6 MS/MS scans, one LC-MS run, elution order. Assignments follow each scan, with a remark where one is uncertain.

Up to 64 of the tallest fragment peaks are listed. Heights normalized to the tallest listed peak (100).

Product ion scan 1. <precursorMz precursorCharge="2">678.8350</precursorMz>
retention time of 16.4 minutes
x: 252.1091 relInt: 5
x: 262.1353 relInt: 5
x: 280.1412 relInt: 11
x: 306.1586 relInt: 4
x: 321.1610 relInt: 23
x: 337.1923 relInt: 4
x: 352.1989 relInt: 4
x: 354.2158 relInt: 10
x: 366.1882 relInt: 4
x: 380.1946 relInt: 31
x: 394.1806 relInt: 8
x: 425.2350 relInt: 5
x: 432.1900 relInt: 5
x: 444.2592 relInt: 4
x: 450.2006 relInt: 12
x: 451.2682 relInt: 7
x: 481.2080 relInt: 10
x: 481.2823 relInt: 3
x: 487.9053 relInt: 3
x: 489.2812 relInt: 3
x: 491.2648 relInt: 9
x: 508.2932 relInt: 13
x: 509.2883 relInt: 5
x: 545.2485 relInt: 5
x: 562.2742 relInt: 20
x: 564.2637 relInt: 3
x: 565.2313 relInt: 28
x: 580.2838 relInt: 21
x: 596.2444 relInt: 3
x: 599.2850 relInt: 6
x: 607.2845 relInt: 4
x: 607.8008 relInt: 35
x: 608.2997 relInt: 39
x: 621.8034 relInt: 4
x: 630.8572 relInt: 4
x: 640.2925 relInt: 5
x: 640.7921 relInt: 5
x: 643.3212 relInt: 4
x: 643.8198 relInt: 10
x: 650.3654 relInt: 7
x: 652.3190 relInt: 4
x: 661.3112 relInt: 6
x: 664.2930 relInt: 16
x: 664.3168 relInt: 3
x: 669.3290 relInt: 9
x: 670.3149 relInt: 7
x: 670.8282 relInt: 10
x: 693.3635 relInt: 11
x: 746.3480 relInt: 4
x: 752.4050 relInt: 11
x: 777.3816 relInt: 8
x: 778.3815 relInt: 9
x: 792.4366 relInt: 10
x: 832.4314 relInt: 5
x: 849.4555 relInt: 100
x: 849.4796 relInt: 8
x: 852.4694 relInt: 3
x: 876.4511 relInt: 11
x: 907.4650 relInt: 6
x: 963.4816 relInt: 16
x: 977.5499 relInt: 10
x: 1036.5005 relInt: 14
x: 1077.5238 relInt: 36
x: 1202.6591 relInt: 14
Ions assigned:
321.1610 y2 +C[Propionamide]K
450.2006 y3 +E
565.2313 y4 +D
664.2930 y5 +V
777.3816 y6 +I
876.4511 y7 +V
963.4816 y8 +S
1077.5238 y9 +N
607.8008 y10^2+ +H
643.3212 y11^2+ +A
280.1412 b3 +AAH
394.1806 b4 +N
481.2080 b5 +S
580.2838 b6 +V
693.3635 b7 +I
792.4366 b8 +V
907.4650 b9 +D
1036.5005 b10 +E
432.1900 y3-H2O
380.1946 y6-H2O^2+
599.2850 y10-NH3^2+
562.2742 b6-H2O
366.1882 a4
670.3149 precursor-NH3^2+
252.1091 int. HN
608.2997 y10^2+ 13C
Call: AAHNSVIVDEC[Propionamide]K
Assignment confidence: near certain
Modified residues: propionamide on C11
Mass error: +3.8 ppm
Explained intensity: 55%
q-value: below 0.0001
Observed mass: 1355.655 Da
Cleavage: one end was not made by the enzyme
Stretches of unproven order: C11-K12

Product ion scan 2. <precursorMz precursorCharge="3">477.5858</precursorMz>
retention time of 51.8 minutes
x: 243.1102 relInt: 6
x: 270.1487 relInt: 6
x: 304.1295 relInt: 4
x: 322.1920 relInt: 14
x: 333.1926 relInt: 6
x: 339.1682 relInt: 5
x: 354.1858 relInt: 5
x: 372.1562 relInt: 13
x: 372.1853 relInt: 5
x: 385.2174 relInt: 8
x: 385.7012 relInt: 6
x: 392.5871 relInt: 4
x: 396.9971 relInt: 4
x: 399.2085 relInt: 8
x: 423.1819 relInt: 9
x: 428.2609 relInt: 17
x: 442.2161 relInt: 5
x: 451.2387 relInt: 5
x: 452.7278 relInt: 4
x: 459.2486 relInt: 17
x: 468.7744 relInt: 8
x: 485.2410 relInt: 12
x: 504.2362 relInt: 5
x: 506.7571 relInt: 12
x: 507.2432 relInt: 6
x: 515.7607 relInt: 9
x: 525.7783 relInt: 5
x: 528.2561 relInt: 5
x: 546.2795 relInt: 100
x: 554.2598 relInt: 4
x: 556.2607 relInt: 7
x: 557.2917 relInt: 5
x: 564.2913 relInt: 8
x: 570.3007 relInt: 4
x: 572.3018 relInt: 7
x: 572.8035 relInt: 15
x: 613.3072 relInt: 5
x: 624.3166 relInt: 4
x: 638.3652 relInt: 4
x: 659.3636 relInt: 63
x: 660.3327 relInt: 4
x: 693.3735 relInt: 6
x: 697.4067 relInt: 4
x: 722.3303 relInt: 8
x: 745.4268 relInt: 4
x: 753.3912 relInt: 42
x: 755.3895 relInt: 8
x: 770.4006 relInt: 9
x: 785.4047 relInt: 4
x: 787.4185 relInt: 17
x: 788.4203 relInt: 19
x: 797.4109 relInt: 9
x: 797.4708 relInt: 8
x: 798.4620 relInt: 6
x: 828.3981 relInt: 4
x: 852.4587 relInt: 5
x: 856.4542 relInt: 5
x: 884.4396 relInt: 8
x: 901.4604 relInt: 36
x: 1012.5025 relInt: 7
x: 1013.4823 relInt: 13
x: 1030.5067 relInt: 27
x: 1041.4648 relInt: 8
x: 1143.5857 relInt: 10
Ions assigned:
322.1920 y2 +FR
459.2486 y3 +H
546.2795 y4 +S
659.3636 y5 +I
787.4185 y6 +Q
901.4604 y7 +N
451.2387 y7^2+
1030.5067 y8 +E
515.7607 y8^2+
1143.5857 y9 +L
572.3018 y9^2+
442.2161 y3-NH3
770.4006 y6-NH3
385.7012 y6-NH3^2+
884.4396 y7-NH3
1012.5025 y8-H2O
1013.4823 y8-NH3
506.7571 y8-H2O^2+
507.2432 y8-NH3^2+
270.1487 b3-H2O
243.1102 int. NQ
Call: SSLLENQISHFR
Assignment confidence: near certain
Modified residues: none
Mass error: +2.9 ppm
Explained intensity: 54%
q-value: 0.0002
Observed mass: 1429.736 Da
Cleavage: one end was not made by the enzyme
Stretches of unproven order: S1-L3, F11-R12

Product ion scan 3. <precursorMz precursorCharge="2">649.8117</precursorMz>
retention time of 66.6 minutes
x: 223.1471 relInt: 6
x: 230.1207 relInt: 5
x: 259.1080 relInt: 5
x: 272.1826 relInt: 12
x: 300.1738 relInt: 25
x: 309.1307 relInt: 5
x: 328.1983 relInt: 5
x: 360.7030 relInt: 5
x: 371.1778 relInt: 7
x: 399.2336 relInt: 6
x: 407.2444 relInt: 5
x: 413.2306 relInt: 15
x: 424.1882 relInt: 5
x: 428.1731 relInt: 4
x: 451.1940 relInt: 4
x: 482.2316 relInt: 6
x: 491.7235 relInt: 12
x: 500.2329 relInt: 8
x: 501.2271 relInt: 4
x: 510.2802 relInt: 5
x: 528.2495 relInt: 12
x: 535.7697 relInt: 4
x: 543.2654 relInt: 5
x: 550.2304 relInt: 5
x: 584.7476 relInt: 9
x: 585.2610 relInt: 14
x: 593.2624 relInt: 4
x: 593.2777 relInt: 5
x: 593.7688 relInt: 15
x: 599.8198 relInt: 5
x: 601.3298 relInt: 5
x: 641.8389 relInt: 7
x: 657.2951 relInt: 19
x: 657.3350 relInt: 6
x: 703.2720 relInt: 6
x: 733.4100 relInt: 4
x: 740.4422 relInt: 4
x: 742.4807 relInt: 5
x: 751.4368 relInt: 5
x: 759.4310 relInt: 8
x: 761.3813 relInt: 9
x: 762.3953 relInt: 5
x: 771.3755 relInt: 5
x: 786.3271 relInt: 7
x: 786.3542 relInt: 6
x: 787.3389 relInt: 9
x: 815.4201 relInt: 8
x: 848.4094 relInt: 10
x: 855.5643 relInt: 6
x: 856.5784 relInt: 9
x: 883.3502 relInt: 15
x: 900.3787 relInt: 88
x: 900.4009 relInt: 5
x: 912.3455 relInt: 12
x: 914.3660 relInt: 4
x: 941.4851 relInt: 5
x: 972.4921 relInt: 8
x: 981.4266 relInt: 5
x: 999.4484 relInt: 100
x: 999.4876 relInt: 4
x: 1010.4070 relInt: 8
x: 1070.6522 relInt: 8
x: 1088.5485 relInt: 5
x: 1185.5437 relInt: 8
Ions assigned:
413.2306 y3 +HTR
528.2495 y4 +D
657.2951 y5 +E
786.3271 y6 +E
900.3787 y7 +N
999.4484 y8 +V
500.2329 y8^2+
1185.5437 y9 +W
593.2624 y9^2+
300.1738 b2 +IW
399.2336 b3 +V
771.3755 b6 +NEE
883.3502 y7-NH3
981.4266 y8-H2O
491.7235 y8-NH3^2+
584.7476 y9-NH3^2+
Call: IWVNEEDHTR
Assignment confidence: near certain
Modified residues: none
Mass error: +2.9 ppm
Explained intensity: 52%
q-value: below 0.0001
Observed mass: 1297.609 Da
Cleavage: one end was not made by the enzyme
Stretches of unproven order: H8-R10

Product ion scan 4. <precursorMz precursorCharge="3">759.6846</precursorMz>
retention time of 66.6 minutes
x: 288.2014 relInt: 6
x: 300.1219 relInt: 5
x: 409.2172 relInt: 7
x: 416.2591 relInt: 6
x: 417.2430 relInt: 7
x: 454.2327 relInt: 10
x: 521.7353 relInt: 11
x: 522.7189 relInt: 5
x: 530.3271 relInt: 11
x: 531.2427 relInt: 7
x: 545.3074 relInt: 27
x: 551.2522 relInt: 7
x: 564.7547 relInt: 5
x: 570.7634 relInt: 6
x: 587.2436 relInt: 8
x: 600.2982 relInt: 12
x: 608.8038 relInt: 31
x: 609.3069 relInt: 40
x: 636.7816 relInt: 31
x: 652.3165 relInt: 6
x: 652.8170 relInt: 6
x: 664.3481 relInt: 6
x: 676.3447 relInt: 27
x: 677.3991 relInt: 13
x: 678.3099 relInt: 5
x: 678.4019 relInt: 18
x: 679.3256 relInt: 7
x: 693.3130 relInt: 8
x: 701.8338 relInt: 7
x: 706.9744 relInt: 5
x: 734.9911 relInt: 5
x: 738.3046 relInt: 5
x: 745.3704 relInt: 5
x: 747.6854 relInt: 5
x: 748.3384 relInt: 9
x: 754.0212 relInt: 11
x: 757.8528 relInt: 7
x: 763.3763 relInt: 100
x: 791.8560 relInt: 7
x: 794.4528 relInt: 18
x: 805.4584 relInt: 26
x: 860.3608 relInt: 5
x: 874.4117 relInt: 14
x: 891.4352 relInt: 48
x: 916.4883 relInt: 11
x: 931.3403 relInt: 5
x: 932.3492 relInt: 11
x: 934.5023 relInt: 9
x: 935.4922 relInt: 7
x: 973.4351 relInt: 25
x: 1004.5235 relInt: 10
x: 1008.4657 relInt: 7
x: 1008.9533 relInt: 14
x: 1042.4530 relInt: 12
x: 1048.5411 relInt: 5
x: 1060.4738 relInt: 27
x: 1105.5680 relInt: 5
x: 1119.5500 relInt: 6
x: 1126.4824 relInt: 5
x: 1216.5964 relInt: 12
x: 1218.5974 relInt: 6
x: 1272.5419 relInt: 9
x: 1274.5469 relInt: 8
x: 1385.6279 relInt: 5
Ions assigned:
288.2014 y2 +IR
416.2591 y3 +Q
545.3074 y4 +E
676.3447 y5 +M
763.3763 y6 +S
891.4352 y7 +Q
1004.5235 y8 +L
1119.5500 y9 +D
1216.5964 y10 +P
608.8038 y10^2+
652.3165 y11^2+ +S
1008.4657 y17^2+
860.3608 b7
973.4351 b8 +L
1060.4738 b9 +S
1272.5419 b11 +PD
636.7816 b11^2+
1385.6279 b12 +L
693.3130 b12^2+
745.3704 y6-H2O
874.4117 y7-NH3
600.2982 y10-NH3^2+
1042.4530 b9-H2O
521.7353 b9-H2O^2+
748.3384 b13-H2O^2+
791.8560 b14-H2O^2+
454.2327 int. PDLQ
609.3069 y10^2+ 13C
652.8170 y11^2+ 13C
Call: IFC[Propionamide]C[Propionamide]HGGLSPDLQSMEQIR at M+1
Assignment confidence: very likely
Modified residues: propionamide on C3 and propionamide on C4
Explained intensity: 64%
Observed mass: 2276.032 Da (M+1 peak)
Stretches of unproven order: I1-F2, C3-G7, I18-R19

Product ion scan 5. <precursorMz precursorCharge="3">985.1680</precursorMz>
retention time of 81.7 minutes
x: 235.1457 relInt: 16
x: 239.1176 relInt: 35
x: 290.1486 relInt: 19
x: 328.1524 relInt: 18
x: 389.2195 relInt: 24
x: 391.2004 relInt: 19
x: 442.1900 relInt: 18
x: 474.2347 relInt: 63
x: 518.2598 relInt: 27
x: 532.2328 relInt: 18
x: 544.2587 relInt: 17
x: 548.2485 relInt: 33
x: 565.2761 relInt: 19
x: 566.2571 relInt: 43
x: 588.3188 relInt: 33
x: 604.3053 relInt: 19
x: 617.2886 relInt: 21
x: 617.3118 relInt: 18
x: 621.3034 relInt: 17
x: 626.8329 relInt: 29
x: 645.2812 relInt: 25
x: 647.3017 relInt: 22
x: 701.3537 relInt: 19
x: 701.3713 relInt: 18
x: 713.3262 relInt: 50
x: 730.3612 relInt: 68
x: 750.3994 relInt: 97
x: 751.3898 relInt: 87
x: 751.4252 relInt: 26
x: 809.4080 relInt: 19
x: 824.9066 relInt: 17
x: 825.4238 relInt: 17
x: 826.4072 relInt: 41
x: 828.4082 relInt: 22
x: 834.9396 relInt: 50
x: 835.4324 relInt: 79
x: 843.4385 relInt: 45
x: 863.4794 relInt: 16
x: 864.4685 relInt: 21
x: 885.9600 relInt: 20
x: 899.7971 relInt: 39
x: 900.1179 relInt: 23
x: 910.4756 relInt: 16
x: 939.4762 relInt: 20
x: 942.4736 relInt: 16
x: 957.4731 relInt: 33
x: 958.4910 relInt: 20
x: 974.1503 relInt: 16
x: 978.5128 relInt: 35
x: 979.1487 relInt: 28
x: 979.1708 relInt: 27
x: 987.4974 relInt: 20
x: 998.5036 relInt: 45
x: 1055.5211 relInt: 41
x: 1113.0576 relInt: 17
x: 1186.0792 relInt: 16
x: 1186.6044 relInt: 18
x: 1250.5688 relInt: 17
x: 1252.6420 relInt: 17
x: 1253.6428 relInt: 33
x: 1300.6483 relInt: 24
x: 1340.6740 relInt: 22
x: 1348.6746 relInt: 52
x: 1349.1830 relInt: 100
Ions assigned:
750.3994 y6
863.4794 y7 +L
1252.6420 y11
626.8329 y11^2+
834.9396 y15^2+
998.5036 y18^2+ +PET
1055.5211 y19^2+ +N
1348.6746 y24^2+
730.3612 b6
843.4385 b7 +I
957.4731 b8 +N
239.1176 b2-H2O
565.2761 b5-H2O
566.2571 b5-NH3
713.3262 b6-NH3
825.4238 b7-H2O
826.4072 b7-NH3
939.4762 b8-H2O
979.1487 precursor-NH3^3+
328.1524 int. PET
389.2195 int. QFI
442.1900 int. NPET
474.2347 int. PTQF
621.3034 int. PGYVGF
1253.6428 y11 13C
1349.1830 y24^2+ 13C
Call: QQPTQFINPETPGYVGFANLPNQVHR at M+1
Assignment confidence: toss-up
Alternatives: QQPTQFINPETPGYVGFANLPN[Deamidated]QVHR - long shot; QQPTQFINPETPGYVGFAN[Deamidated]LPNQVHR - long shot
Observed mass: 2952.482 Da (M+1 peak)

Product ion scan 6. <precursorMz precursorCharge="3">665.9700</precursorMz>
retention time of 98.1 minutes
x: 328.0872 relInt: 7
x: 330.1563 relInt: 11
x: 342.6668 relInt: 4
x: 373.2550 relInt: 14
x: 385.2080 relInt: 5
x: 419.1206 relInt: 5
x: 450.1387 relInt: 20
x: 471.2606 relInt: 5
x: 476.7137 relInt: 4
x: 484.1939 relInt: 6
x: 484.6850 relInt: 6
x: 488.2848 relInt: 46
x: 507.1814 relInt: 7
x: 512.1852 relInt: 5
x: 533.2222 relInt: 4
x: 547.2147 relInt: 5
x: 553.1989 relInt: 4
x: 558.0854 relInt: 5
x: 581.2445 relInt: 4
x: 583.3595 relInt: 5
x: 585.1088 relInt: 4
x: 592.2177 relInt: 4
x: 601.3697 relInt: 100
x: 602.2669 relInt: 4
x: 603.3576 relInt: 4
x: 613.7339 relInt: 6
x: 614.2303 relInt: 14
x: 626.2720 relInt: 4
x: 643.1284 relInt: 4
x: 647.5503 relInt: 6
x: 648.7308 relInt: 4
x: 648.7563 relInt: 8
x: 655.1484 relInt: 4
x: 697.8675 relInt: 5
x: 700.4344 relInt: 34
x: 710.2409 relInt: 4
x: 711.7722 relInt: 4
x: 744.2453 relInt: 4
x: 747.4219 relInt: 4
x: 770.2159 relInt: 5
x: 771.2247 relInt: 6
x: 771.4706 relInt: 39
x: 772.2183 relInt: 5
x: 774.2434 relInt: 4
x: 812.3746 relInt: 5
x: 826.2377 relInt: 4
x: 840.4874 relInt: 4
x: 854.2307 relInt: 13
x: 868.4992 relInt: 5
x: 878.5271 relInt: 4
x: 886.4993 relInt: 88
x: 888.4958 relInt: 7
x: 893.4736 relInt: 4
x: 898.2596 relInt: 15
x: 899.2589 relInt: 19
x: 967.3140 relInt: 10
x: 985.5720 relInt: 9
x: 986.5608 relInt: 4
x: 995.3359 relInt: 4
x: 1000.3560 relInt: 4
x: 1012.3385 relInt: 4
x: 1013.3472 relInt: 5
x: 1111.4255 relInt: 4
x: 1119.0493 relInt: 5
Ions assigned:
373.2550 y3 +VVR
488.2848 y4 +D
601.3697 y5 +L
700.4344 y6 +V
771.4706 y7 +A
886.4993 y8 +D
985.5720 y9 +V
898.2596 b8
648.7308 b12^2+
471.2606 y4-NH3
583.3595 y5-H2O
868.4992 y8-H2O
330.1563 a3
385.2080 int. VDAV
Call: GHYTEGAELVDAVLDVVR with an iron(III) ion in place of three protons (+52.911 Da); the site is not settled
Assignment confidence: toss-up
Observed mass: 1994.888 Da

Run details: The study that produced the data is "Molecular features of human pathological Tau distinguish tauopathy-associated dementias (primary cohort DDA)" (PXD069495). Taxonomy: Homo sapiens. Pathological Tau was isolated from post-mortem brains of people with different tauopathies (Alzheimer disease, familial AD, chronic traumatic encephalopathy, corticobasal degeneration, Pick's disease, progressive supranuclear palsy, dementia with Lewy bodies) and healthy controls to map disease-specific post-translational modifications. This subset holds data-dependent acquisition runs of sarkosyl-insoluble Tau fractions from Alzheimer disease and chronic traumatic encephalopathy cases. Conditions of this sample: material: cerebral cortex; clinical group: Alzheimer disease; extract: sarkosyl-insoluble fraction. Cleaved with trypsin. Spectrometer: timsTOF Pro.